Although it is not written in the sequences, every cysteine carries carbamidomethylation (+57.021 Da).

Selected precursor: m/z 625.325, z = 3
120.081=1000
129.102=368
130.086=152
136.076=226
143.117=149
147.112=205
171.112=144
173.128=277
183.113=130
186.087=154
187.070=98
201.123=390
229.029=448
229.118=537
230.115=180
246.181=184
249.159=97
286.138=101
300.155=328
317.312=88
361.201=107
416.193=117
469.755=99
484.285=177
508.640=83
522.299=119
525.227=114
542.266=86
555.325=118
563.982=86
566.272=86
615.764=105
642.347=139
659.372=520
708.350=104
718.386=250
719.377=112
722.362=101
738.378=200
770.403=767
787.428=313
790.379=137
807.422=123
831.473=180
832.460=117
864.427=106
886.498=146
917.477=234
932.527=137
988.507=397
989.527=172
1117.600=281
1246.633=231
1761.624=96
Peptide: LDAVTQEGQTLYAHLSK
P(correct): 0.99
PTMs: none
Molecular formula: C82H132N22O28
Explained intensity: 35%
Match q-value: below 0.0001
Stretches of unproven order: L1-D2, T5-Q6, G8-Q9, H14-S16
Peak annotations: 229.118 = b2; 201.123 = a2; 129.102 = y1-H2O; 300.155 = b3; 1117.600 = y10; 718.386 = y6; 1246.633 = y11; 136.076 = Imm-Y; 147.112 = y1; 738.378 = y13²⁺; 831.473 = y7; 484.285 = y4; 130.086 = y1-NH3; 932.527 = y8; 555.325 = y5; 864.427 = b16²⁺; 286.138 = int(DAV)
Likely also present: KVEQGLDFAVQGQLDVK, charge 3, m/z 625.34; its peaks: 246.181 = y2; 659.372 = y6; 770.403 = b7; 787.428 = y7; 886.498 = y8; 917.477 = b8; 988.507 = b9

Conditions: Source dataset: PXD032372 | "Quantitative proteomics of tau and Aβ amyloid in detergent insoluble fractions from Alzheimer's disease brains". Sample from Homo sapiens. Sample conditions: material: frontal cortex; clinical group: Alzheimer's disease. Peptides were produced with trypsin as the protease. MS instrument: Orbitrap Eclipse | fragmentation: HCD.